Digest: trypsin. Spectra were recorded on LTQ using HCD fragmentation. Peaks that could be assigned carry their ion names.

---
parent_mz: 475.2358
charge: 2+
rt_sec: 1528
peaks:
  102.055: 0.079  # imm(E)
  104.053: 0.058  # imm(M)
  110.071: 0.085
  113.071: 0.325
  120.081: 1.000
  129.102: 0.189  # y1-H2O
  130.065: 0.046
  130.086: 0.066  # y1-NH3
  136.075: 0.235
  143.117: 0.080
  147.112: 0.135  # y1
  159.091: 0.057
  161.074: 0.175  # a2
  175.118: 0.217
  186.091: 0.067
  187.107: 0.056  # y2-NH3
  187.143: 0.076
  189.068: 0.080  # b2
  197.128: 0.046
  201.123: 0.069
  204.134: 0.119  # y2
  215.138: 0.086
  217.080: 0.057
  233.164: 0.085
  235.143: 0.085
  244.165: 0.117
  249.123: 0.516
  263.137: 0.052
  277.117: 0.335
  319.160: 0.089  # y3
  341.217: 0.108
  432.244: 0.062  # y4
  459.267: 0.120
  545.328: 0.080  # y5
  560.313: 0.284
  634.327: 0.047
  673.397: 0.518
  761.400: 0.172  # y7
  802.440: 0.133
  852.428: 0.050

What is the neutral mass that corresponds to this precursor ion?
From (m/z − 1.00728) × 2 we get 948.457 Da.

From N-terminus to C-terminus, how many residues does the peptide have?
Number of residues: 9.

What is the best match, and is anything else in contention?
* GMSELLDGK, high, 99%

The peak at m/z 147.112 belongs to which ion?
The ion at m/z 147.112 is y1, corresponding to the last residue (K), charge 1+.

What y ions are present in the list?
y1, y2, y3, y4, y5 and y7.

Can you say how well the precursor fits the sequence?
The mass error is -1.7 ppm, as the calculated m/z is 475.2366.

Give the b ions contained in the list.
b2.